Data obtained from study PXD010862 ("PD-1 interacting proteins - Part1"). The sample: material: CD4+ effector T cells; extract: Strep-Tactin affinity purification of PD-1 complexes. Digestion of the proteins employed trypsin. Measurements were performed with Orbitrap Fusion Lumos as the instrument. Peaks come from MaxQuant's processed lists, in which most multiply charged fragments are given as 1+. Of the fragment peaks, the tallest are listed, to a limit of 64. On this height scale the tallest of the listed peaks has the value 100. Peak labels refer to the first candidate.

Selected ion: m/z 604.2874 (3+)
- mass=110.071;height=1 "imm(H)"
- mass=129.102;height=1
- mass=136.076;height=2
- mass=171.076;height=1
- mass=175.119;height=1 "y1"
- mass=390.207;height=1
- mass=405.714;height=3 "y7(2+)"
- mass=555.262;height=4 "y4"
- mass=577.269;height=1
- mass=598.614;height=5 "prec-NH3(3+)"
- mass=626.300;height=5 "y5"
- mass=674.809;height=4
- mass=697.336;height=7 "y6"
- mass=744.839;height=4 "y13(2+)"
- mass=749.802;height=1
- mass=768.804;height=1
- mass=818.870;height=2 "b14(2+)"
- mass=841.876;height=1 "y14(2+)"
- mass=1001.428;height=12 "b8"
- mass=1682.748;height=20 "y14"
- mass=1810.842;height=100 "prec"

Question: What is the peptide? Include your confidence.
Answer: KH(+57.02)EAFESDLAAHQDR, 0.85

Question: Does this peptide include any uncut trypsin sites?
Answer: After K1; 1 in total.

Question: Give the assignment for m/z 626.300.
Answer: m/z 626.300 represents y5, namely the last 5 residues (AHQDR), charge 1+.